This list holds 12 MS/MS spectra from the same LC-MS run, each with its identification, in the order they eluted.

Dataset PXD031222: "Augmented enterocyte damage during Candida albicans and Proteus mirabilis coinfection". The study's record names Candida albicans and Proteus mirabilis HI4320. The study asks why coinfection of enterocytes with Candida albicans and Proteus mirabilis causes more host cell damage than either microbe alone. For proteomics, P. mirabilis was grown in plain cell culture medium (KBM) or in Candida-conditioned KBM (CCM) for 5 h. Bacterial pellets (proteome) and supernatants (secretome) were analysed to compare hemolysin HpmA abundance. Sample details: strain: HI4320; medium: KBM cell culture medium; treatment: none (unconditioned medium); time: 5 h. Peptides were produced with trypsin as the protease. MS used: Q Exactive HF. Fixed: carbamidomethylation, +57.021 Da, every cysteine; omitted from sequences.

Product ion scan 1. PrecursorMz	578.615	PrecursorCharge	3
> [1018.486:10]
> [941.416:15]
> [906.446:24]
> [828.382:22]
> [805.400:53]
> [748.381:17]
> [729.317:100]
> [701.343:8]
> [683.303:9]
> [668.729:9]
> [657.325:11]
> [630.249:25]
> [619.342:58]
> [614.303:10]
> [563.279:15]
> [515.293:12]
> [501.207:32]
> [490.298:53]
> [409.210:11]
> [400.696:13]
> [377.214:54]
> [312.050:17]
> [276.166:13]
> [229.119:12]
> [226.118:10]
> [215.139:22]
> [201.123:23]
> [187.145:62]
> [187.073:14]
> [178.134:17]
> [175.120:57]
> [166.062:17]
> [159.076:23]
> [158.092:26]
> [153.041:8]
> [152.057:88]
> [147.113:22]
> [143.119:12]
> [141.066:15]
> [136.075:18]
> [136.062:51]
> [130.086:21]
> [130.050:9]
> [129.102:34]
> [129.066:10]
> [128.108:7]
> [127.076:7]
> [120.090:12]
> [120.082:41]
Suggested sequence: VENRDDVTGEELTTR
P(correct): 99%
Could also be: n/a
Fragment matches: 141.066 -> internal TG-H2O; 158.092 -> y1-NH3; 159.076 -> internal TG; 175.120 -> y1; 187.073 -> internal GE; 187.145 -> internal LT-CO; 201.123 -> a2; 215.139 -> internal LT; 229.119 -> b2; 276.166 -> y2; 377.214 -> y3; 490.298 -> y4; 501.207 -> internal NRDD; 619.342 -> y5; 729.317 -> b6; 748.381 -> y6; 805.400 -> y7; 828.382 -> b7; 906.446 -> y8

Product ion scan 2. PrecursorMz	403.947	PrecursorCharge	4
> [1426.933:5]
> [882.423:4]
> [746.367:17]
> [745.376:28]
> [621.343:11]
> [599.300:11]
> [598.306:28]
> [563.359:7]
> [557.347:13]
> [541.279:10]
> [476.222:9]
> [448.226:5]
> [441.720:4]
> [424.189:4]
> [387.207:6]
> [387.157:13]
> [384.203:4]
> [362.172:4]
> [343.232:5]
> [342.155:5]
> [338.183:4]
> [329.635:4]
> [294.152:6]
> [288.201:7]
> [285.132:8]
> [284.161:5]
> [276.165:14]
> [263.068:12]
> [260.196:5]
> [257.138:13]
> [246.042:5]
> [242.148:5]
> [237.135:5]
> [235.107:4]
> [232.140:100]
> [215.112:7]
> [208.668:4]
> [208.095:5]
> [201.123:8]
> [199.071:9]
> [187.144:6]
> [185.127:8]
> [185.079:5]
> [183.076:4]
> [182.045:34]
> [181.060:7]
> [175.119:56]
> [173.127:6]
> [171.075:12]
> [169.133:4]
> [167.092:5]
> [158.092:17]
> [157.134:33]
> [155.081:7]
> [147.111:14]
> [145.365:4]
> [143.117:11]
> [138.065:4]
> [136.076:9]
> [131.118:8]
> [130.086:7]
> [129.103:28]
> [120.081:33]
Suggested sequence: DM(ox)LQAGVHFGHQTR
P(correct): 99%
Could also be: n/a
Fragment matches: 120.081 -> immonium F; 158.092 -> y1-NH3; 175.119 -> y1; 199.071 -> b2-CH4SO; 263.068 -> b2; 276.165 -> y2; 342.155 -> internal HFG; 384.203 -> internal VHF; 424.189 -> internal GHQT; 441.720 -> y7++; 541.279 -> y4; 598.306 -> y5; 745.376 -> y6; 882.423 -> y7

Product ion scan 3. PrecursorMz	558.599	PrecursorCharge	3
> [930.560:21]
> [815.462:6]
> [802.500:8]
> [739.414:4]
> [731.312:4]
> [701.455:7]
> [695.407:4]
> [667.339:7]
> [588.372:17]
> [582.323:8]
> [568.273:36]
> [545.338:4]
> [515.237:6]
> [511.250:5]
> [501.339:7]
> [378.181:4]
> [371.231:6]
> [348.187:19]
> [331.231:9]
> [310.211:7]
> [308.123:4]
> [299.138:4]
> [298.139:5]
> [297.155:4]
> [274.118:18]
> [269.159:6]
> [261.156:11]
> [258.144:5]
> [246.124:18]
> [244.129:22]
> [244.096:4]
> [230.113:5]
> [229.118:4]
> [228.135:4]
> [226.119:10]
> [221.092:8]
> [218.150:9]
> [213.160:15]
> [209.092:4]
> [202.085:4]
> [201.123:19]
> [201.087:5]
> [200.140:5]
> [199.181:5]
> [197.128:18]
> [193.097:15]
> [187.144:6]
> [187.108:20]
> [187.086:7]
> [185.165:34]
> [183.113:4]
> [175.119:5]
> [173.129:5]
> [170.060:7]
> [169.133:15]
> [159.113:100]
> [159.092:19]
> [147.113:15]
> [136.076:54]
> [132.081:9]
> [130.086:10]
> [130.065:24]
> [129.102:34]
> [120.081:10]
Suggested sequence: LVSWYDNEVGYSNK
P(correct): 99%
Could also be: n/a
Fragment matches: 129.102 -> y1-H2O; 130.086 -> y1-NH3; 136.076 -> immonium Y; 147.113 -> y1; 159.092 -> immonium W; 185.165 -> a2; 213.160 -> b2; 244.129 -> y2-NH3; 261.156 -> y2; 308.123 -> internal GYS; 348.187 -> y3; 511.250 -> y4; 568.273 -> y5; 667.339 -> y6; 731.312 -> y12++
Probably mixed in: SVGATLSGLIAK (2+, m/z 558.83): 187.108 -> b2; 218.150 -> y2; 331.231 -> y3; 501.339 -> y5; 588.372 -> y6; 701.455 -> y7; 802.500 -> y8; 930.560 -> y10

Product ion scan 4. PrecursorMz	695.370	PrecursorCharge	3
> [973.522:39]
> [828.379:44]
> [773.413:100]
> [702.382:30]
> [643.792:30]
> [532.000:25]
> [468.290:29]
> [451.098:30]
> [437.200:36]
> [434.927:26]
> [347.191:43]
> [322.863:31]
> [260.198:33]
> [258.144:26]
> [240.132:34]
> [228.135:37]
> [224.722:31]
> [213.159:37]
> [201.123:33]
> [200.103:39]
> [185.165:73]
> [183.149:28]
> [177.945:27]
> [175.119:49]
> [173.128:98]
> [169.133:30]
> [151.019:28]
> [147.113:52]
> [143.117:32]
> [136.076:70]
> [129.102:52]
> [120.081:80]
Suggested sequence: VPGSQGTGSGLGLSIAQNLAEK
P(correct): 90%
Could also be: n/a
Fragment matches: 129.102 -> y1-H2O; 147.113 -> y1; 169.133 -> a2; 228.135 -> internal GLG; 258.144 -> y2-H2O; 347.191 -> y3; 702.382 -> y6; 773.413 -> y7; 828.379 -> b10; 973.522 -> y9

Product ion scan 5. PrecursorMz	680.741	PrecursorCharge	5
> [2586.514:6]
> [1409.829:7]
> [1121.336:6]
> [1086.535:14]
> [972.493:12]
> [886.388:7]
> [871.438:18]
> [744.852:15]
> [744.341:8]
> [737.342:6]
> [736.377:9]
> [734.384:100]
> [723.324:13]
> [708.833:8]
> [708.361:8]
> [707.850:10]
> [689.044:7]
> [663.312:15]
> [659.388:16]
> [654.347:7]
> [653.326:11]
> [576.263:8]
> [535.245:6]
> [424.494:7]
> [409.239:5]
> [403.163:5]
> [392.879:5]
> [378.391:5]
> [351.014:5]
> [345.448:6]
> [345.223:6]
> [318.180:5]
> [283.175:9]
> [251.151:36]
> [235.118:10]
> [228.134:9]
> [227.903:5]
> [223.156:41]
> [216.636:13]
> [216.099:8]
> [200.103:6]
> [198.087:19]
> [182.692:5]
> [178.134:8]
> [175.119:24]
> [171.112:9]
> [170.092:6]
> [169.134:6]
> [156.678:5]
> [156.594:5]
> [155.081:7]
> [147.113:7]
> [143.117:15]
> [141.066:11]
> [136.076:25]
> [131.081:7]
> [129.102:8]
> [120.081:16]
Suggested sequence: HIEDSVPHVCELALGGTAVGTGLNTHPEYAVR
P(correct): 90%
Could also be: n/a
Fragment matches: 136.076 -> immonium Y; 143.117 -> internal LG-CO; 171.112 -> internal LG; 175.119 -> y1; 198.087 -> internal NT-H2O; 216.099 -> internal NT; 223.156 -> a2; 228.134 -> internal LN; 235.118 -> internal PH; 251.151 -> b2; 345.223 -> y3; 403.163 -> internal CEL; 653.326 -> y31^5; 663.312 -> b6-H2O; 707.850 -> y13++; 708.833 -> b12++; 734.384 -> y6; 744.341 -> b13++; 871.438 -> y7; 972.493 -> y8; 1086.535 -> y9

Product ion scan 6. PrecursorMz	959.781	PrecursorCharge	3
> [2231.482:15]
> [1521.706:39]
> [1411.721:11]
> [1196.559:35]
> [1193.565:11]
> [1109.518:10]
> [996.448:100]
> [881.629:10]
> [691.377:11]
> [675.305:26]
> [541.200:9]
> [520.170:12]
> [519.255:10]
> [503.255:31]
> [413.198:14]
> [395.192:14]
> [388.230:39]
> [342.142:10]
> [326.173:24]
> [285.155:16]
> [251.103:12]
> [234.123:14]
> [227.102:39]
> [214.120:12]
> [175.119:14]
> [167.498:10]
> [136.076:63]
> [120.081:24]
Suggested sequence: YSDNGSTLSAVNFPEVSLPSHGDDVNR
P(correct): 90%
Could also be: n/a
Fragment matches: 120.081 -> immonium F; 136.076 -> immonium Y; 175.119 -> y1; 214.120 -> internal VN; 227.102 -> internal PE; 251.103 -> b2; 285.155 -> internal AVN; 326.173 -> internal PEV; 388.230 -> y3; 503.255 -> y4; 520.170 -> b5-NH3; 675.305 -> y6; 996.448 -> y9; 1109.518 -> y10; 1196.559 -> y11; 1521.706 -> y14

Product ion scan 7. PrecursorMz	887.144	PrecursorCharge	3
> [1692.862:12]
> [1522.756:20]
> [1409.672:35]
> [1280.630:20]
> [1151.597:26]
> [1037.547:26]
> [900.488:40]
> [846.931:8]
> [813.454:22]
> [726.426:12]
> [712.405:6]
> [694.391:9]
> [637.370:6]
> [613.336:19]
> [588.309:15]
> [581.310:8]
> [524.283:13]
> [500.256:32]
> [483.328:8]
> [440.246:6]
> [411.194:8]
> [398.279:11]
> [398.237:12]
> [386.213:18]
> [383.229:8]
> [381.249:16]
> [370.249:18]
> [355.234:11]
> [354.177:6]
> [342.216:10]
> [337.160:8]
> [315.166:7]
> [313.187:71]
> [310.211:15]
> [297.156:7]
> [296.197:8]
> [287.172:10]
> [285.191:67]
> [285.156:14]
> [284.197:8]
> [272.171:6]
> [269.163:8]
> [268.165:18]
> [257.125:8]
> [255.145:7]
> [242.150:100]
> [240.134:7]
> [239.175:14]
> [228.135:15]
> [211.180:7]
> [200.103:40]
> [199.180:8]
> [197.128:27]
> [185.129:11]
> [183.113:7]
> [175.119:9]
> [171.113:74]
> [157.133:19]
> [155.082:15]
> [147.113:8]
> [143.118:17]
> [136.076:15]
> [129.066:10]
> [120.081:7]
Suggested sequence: IGAAIGSGIGGLGLIEENHSSLINGGPR
P(correct): 99%
Could also be: n/a
Fragment matches: 129.066 -> internal GA; 143.118 -> a2; 155.082 -> internal GP; 157.133 -> internal AI-CO; 171.113 -> b2; 175.119 -> y1; 185.129 -> internal AI; 200.103 -> internal GAA; 228.135 -> internal IN; 242.150 -> b3; 255.145 -> y2-NH3; 272.171 -> y2; 284.197 -> internal LGL; 285.156 -> internal ING; 285.191 -> a4; 313.187 -> b4; 315.166 -> internal IGSG; 386.213 -> y4; 398.237 -> internal LING; 500.256 -> y5; 613.336 -> y6; 726.426 -> y7; 813.454 -> y8; 846.931 -> y16++; 900.488 -> y9; 1037.547 -> y10; 1151.597 -> y11; 1280.630 -> y12; 1409.672 -> y13; 1522.756 -> y14; 1692.862 -> y16

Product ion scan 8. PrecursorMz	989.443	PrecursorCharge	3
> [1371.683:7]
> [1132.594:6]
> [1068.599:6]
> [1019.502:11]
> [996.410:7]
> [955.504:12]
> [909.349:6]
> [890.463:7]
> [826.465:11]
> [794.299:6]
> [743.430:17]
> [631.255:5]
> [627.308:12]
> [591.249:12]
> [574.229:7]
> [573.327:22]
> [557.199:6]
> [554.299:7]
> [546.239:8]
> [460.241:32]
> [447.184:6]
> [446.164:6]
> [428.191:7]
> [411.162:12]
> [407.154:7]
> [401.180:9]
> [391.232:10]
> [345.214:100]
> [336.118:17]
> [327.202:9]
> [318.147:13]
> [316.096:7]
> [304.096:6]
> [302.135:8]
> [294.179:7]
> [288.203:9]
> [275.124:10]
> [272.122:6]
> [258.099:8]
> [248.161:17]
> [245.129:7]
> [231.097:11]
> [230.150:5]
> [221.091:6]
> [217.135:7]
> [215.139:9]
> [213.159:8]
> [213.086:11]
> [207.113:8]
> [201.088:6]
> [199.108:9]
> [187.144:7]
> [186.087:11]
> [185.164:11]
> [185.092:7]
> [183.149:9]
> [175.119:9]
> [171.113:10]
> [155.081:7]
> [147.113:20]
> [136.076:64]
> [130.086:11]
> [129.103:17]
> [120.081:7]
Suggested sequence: AGQGNYGYNAATEAYGDMIEM(ox)GILDPTK
P(correct): 90%
Could also be: n/a
Fragment matches: 129.103 -> y1-H2O; 130.086 -> y1-NH3; 136.076 -> immonium Y; 147.113 -> y1; 171.113 -> internal GI; 185.092 -> internal DP-CO; 186.087 -> internal GQ; 199.108 -> internal PT; 201.088 -> internal EA; 213.086 -> internal DP; 221.091 -> internal YG; 230.150 -> y2-H2O; 231.097 -> internal TE; 248.161 -> y2; 302.135 -> internal ATE; 304.096 -> internal GDM; 318.147 -> internal M(ox)GI; 327.202 -> y3-H2O; 336.118 -> internal YGD; 345.214 -> y3; 407.154 -> internal AYGD; 411.162 -> b5-NH3; 428.191 -> b5; 460.241 -> y4; 573.327 -> y5; 574.229 -> b6-NH3; 591.249 -> b6; 631.255 -> b7-NH3; 743.430 -> y7; 794.299 -> b8-NH3; 826.465 -> y8-CH4SO; 890.463 -> y8; 955.504 -> y9-CH4SO; 996.410 -> b10; 1019.502 -> y9; 1068.599 -> y10-CH4SO; 1132.594 -> y10; 1371.683 -> y13-CH4SO

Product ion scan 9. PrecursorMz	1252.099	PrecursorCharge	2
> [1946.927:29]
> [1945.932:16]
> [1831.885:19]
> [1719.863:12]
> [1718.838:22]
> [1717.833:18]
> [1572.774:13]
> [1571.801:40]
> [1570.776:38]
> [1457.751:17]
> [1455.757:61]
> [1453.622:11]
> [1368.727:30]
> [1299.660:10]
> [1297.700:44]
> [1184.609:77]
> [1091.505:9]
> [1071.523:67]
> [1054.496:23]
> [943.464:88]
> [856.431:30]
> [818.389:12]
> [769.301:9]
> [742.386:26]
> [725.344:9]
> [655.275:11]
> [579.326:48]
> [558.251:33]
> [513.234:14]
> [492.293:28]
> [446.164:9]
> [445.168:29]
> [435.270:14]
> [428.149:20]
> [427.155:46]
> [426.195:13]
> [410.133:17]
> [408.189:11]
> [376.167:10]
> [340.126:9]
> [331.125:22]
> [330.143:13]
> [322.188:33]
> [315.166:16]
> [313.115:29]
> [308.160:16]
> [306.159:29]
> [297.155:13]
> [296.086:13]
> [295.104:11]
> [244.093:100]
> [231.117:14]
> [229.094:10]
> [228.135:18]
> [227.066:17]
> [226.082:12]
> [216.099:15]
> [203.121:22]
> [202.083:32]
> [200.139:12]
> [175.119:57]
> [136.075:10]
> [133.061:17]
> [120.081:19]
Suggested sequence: DQSNINNFDSALLQSNYSGLFR
P(correct): 99%
Could also be: n/a
Fragment matches: 120.081 -> immonium F; 136.075 -> immonium Y; 175.119 -> y1; 200.139 -> internal NI-CO; 202.083 -> internal SN; 216.099 -> a2; 226.082 -> b2-H2O; 227.066 -> b2-NH3; 228.135 -> internal NI; 229.094 -> internal NN; 244.093 -> b2; 297.155 -> internal SNI-H2O; 313.115 -> b3-H2O; 315.166 -> internal SNI; 322.188 -> y2; 330.143 -> internal QSN; 331.125 -> b3; 427.155 -> b4-H2O; 435.270 -> y3; 445.168 -> b4; 492.293 -> y4; 558.251 -> b5; 579.326 -> y5; 655.275 -> b6-NH3; 742.386 -> y6; 769.301 -> b7-NH3; 856.431 -> y7; 943.464 -> y8; 1054.496 -> y9-NH3; 1071.523 -> y9; 1184.609 -> y10; 1297.700 -> y11; 1368.727 -> y12; 1455.757 -> y13; 1570.776 -> y14; 1717.833 -> y15; 1718.838 -> y15 M+1; 1831.885 -> y16; 1945.932 -> y17; 1946.927 -> y17 M+1

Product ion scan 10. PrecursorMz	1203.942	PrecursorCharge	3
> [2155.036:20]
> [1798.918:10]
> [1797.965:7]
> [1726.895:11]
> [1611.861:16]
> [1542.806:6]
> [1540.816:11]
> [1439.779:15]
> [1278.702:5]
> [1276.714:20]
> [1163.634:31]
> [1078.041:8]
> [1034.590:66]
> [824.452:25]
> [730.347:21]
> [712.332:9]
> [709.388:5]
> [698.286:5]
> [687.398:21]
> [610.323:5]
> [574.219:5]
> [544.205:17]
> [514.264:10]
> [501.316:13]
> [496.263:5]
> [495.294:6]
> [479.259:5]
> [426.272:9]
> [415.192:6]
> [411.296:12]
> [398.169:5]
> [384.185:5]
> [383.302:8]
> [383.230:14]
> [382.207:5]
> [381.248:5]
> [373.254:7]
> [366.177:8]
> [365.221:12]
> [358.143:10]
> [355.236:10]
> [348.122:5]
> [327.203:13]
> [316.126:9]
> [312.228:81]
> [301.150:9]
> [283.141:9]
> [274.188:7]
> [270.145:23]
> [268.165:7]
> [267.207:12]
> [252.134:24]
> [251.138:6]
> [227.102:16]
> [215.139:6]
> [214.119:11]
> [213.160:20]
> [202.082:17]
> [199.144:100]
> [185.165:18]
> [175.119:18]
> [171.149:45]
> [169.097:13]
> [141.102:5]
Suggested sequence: VVLVNSNPATIMTDPEMADATYIEPIHWQVVR
P(correct): 99%
Could also be: n/a
Fragment matches: 141.102 -> internal PA-CO; 169.097 -> internal PA; 171.149 -> a2; 175.119 -> y1; 185.165 -> internal VL-CO; 199.144 -> b2; 202.082 -> internal NS; 213.160 -> internal VL; 214.119 -> internal VN; 215.139 -> internal TI; 227.102 -> internal PE; 252.134 -> internal PAT-H2O; 270.145 -> internal PAT; 274.188 -> y2; 283.141 -> internal NPA; 301.150 -> internal VNS; 312.228 -> b3; 316.126 -> internal NSN; 327.203 -> internal LVN; 348.122 -> internal MTD; 358.143 -> internal PEM; 373.254 -> y3; 383.230 -> internal PATI; 383.302 -> a4; 384.185 -> internal NPAT; 411.296 -> b4; 415.192 -> internal VNSN; 426.272 -> internal VLVN; 501.316 -> y4; 544.205 -> internal PEMAD; 687.398 -> y5; 709.388 -> b7-NH3; 824.452 -> y6; 1034.590 -> y8; 1078.041 -> y18++; 1163.634 -> y9; 1276.714 -> y10; 1439.779 -> y11; 1540.816 -> y12; 1611.861 -> y13; 1726.895 -> y14

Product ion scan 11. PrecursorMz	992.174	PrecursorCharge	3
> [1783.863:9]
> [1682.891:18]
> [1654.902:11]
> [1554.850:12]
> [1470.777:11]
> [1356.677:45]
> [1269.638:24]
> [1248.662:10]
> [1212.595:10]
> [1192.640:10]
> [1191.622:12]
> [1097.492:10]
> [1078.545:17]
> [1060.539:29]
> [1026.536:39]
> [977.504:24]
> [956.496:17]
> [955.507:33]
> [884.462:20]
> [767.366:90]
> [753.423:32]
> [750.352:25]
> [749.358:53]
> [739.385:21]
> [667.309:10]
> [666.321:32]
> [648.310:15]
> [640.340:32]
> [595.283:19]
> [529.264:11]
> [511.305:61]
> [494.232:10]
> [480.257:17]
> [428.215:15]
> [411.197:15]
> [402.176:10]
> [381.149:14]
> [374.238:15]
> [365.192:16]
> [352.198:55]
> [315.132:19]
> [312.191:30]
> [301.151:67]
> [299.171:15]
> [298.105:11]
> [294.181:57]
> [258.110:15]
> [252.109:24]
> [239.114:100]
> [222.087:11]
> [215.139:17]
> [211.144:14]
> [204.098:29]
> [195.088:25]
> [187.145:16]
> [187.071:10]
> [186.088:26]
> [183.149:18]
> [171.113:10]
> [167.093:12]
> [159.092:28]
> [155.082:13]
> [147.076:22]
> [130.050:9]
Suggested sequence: THLQDATPLTLGQEISGWAAMLEHNIK
P(correct): 99%
Could also be: n/a
Fragment matches: 159.092 -> immonium W; 171.113 -> internal LG; 183.149 -> internal PL-CO; 186.088 -> internal GQ; 187.071 -> internal DA; 187.145 -> internal LT-CO; 211.144 -> internal PL; 215.139 -> internal LT; 239.114 -> b2; 252.109 -> internal HN; 258.110 -> internal QE; 294.181 -> internal TPL-H2O; 299.171 -> internal LGQ; 312.191 -> internal TPL; 315.132 -> internal QDA; 352.198 -> b3; 365.192 -> internal HNI; 374.238 -> y3; 381.149 -> internal EHN; 402.176 -> internal SGWA; 428.215 -> internal LQDA; 480.257 -> b4; 494.232 -> internal HLQD; 511.305 -> y4; 595.283 -> b5; 640.340 -> y5; 648.310 -> b6-H2O; 666.321 -> b6; 749.358 -> b7-H2O; 750.352 -> b7-NH3; 753.423 -> y6; 767.366 -> b7; 884.462 -> y7; 955.507 -> y8; 977.504 -> b9; 1026.536 -> y9; 1060.539 -> b10-H2O; 1078.545 -> b10; 1191.622 -> b11; 1248.662 -> b12; 1269.638 -> y11; 1356.677 -> y12; 1783.863 -> y16

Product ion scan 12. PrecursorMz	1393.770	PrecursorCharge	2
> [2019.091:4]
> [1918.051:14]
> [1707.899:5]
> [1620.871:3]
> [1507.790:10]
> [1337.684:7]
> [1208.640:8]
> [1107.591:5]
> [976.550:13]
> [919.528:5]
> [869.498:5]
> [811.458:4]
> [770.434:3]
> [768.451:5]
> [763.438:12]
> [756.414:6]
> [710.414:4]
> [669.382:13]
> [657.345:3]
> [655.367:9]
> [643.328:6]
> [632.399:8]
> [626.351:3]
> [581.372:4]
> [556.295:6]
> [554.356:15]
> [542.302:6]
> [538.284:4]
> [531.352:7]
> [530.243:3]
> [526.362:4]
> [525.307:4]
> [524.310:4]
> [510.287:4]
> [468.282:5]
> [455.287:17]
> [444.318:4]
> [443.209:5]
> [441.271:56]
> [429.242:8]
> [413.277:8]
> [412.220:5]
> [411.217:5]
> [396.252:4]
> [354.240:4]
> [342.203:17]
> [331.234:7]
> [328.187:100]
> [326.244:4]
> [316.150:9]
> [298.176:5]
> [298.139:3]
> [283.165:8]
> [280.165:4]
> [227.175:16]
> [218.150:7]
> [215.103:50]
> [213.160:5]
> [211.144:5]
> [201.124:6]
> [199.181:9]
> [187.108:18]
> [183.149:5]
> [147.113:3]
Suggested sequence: DVLLLDVTPLSLGIETMGGVMTSLIAK
P(correct): 99%
Could also be: n/a
Fragment matches: 147.113 -> y1; 183.149 -> internal PL-CO; 187.108 -> a2; 199.181 -> internal LL-CO; 201.124 -> y2-NH3; 211.144 -> internal PL; 213.160 -> internal VL; 215.103 -> b2; 218.150 -> y2; 227.175 -> internal LL; 280.165 -> internal VTP-H2O; 298.139 -> internal DVT-H2O; 298.176 -> internal VTP; 316.150 -> internal DVT; 326.244 -> internal VLL; 328.187 -> b3; 331.234 -> y3; 342.203 -> internal LLD; 413.277 -> a4; 441.271 -> b4; 444.318 -> y4; 455.287 -> internal LLLD; 468.282 -> internal PLSLG; 526.362 -> a5; 531.352 -> y5; 554.356 -> b5; 632.399 -> y6; 669.382 -> b6; 763.438 -> y7; 768.451 -> b7; 869.498 -> b8; 919.528 -> y9; 976.550 -> y10; 1107.591 -> y11; 1208.640 -> y12; 1337.684 -> y13; 1507.790 -> y15; 1620.871 -> y16; 1707.899 -> y17; 1918.051 -> y19; 2019.091 -> y20